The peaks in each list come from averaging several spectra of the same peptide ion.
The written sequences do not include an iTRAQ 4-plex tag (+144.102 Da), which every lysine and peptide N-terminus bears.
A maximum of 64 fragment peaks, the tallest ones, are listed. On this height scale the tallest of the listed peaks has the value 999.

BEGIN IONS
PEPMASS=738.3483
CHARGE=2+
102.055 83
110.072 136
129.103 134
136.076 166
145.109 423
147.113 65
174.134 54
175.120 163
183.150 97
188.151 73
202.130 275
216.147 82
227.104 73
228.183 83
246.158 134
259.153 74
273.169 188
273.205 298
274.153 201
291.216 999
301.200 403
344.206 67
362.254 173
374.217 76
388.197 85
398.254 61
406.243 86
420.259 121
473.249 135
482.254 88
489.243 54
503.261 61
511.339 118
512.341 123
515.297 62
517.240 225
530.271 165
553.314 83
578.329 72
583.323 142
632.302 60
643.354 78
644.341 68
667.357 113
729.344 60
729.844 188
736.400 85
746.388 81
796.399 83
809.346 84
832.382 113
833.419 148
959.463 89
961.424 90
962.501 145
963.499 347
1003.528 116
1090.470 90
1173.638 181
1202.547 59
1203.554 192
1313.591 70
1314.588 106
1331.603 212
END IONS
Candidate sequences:
1. ENEYENFDK, 99%
Modified residues: only the fixed ones
Molecular formula: C59[13C]6H94N14[15N]2O23
Bond coverage: 8 of 8
Order not fixed by the main ion series: none
Annotated peaks: y1 = 291.216, y2 = 406.243, y3 = 553.314, y4 = 667.357, y5 = 796.399, y6 = 959.463, y8 = 1202.547, b1 = 274.153, b2 = 388.197, b3 = 517.240, b5 = 809.346, y1-H2O = 273.205, a1 = 246.158, a3 = 489.243, parent-H2O(2+) = 729.344, parent-NH3(2+) = 729.844, Imm-E = 102.055, Imm-Y = 136.076, tag ion = 145.109

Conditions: Sample: Plasmodium falciparum. The data were collected using HCD fragmentation.